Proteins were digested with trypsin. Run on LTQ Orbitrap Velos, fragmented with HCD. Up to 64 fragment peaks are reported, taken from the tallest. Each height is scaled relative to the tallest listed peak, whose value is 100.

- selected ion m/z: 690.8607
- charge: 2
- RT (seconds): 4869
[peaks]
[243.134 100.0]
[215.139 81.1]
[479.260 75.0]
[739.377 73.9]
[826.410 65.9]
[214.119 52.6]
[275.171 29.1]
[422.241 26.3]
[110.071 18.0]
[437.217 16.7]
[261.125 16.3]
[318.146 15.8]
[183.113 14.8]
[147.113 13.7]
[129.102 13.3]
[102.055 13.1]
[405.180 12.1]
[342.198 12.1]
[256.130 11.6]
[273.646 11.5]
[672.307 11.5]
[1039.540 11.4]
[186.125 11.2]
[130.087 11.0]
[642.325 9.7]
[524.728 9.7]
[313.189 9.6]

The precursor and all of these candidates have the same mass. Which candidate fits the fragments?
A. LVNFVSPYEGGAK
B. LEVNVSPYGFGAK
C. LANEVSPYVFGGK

Chosen: B (LEVNVSPYGFGAK).

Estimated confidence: confident, 99%
Fragment annotation: 147.11 y1 | 275.17 y3 | 422.24 y4 | 479.26 y5 | 642.33 y6 | 739.38 y7 | 826.41 y8 | 243.13 b2 | 342.20 b3 | 129.10 y1-H2O | 130.09 y1-NH3 | 215.14 a2 | 186.13 internal VN-CO | 214.12 internal VN | 261.13 internal PY | 313.19 internal VNV | 318.15 internal PYG | 405.18 internal SPYG | 102.06 imm E